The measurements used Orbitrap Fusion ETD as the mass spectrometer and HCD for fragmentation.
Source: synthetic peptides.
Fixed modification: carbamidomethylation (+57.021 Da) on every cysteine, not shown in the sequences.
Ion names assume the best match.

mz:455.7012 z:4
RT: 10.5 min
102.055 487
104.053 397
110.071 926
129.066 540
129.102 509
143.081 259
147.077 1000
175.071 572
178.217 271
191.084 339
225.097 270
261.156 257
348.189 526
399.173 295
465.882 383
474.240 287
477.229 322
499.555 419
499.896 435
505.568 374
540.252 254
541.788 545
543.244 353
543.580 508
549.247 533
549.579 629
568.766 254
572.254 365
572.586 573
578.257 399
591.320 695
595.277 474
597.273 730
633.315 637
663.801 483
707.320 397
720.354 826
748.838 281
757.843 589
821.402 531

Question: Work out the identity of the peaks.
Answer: y3 +GGK (261.16) | y4 +S (348.19) | y5 +E (477.23) | y7 +GV (633.32) | y8 +S (720.35) | y9 +T (821.40) | y13 2+ (595.28) | y14 2+ +H (663.80) | y15 2+ +S (707.32) | y16 2+ +T (757.84) | y16 3+ (505.57) | y17 3+ +M (549.25) | y18 3+ +S (578.26) | b2 +SS (175.07) | y1-H2O (129.10) | y16-H2O 2+ (748.84) | a2 (147.08) | SH internal (225.10) | Imm-E (102.06) | Imm-M (104.05) | Imm-H (110.07) | y17 3+ 13C (549.58)

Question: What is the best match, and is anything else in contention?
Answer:
1. SSMTSHGSSHTSGVESGGK | 99%

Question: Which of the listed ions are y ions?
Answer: y3, y4, y5, y7, y8, y9, y13, y14, y15, y16, y17 and y18.